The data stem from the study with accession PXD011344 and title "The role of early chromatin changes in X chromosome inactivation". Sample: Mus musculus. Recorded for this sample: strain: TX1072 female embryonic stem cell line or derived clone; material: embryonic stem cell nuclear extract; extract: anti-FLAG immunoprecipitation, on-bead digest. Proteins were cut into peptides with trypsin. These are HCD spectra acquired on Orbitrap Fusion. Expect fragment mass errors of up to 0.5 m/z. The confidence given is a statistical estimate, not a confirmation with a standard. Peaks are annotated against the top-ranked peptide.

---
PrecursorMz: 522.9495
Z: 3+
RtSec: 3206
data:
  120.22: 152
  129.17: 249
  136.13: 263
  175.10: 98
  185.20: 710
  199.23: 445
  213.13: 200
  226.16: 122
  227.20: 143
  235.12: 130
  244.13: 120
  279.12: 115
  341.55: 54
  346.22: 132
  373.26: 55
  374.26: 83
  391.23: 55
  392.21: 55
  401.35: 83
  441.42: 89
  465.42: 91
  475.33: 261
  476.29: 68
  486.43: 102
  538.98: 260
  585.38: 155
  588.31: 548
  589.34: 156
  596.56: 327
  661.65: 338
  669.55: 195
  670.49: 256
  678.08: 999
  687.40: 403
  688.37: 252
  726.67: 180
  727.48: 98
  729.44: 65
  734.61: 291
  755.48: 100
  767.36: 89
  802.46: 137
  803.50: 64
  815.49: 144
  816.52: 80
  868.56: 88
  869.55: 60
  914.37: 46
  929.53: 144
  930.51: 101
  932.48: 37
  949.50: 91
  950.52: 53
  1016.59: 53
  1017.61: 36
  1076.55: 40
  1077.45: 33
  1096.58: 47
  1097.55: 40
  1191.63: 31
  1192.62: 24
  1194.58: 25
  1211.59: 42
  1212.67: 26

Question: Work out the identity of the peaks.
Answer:
y1 +R	175.10
y3 +NG	346.22
y4 +E	475.33
y5 +L	588.31
y6 +V	687.40
y7 +K	815.49
y8 +N	929.53
y8²⁺	465.42
y9 +F	1076.55
y9²⁺	538.98
y10 +D	1191.63
y10²⁺	596.56
y11²⁺ +Y	678.08
y12²⁺ +L	734.61
b2 +VL	213.13
a2	185.20
Imm-F	120.22
Imm-Y	136.13
y4 M+1	476.29
y5 M+1	589.34
y7 M+1	816.52
y8 M+1	930.51
y9 M+1	1077.45
y10 M+1	1192.62

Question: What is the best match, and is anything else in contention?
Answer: VLYDFNKVLENGR - almost certain, 99%

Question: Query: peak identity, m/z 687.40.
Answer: m/z 687.40 = y6; the last 6 residues (VLENGR), charge 1+.

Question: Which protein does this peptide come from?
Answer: U3 small nucleolar ribonucleoprotein protein MPP10 (Mphosph10, Q810V0), residues 45 to 57.

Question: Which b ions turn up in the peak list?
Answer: b2.

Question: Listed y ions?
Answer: y1, y3, y4, y5, y6, y7, y8, y9, y10, y11 and y12.